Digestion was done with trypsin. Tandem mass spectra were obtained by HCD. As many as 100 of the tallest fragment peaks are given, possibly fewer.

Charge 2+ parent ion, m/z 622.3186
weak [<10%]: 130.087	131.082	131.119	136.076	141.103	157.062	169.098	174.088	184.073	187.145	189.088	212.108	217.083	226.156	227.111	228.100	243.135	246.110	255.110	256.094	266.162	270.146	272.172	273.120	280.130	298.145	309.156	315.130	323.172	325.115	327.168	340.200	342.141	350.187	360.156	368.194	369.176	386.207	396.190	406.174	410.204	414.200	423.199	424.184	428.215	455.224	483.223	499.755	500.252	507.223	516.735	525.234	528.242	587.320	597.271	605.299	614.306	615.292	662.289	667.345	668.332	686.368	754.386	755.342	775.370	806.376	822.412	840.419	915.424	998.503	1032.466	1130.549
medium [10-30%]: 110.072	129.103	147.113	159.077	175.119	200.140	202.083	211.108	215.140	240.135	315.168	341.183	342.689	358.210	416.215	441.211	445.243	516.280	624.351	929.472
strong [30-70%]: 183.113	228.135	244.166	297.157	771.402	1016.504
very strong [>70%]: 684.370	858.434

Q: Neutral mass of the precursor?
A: 1242.623 Da, calculated as (m/z − 1.00728) × 2.

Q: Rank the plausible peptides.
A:
  LNSASSPAASNPK (confidence 0.99)

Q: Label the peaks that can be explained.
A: 129.10 y1-18; 130.09 y1-17; 131.08 internal SA-28; 141.10 internal PA-28; 147.11 y1; 159.08 internal SA; 169.10 internal PA; 174.09 internal NS-28; 184.07 internal NS-18; 200.14 a2; 202.08 internal NS; 211.11 b2-17; 226.16 y2-18; 228.10 internal SAS-18; 228.14 b2; 240.14 internal PAA; 244.17 y2; 246.11 internal SAS; 255.11 internal NSA-18; 273.12 internal NSA; 297.16 b3-18; 315.17 b3; 327.17 internal SPAA; 340.20 y3-18; 341.18 y3-17; 342.69 y7^2; 358.21 y3; 360.16 internal NSAS; 368.19 b4-18; 369.18 b4-17; 386.21 b4; 428.22 y4-17; 441.21 internal PAASN; 445.24 y4; 455.22 b5-18; 499.76 y11-18^2; 500.25 y11-18^2 iso1; 516.28 y5; 587.32 y6; 667.35 y7-17; 684.37 y7; 771.40 y8; 840.42 y9-18; 858.43 y9; 929.47 y10; 998.50 y11-18; 1016.50 y11; 1130.55 y12

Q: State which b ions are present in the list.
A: b2, b3 and b4.

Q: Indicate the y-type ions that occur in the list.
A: y1, y2, y3, y4, y5, y6, y7, y8, y9, y10, y11 and y12.

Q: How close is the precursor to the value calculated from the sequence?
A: The calculated m/z equals 622.3175; accordingly, the error equals +1.8 ppm.

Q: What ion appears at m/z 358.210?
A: Assignment for m/z 358.210: y3, i.e. the last 3 residues (NPK), charge 1+.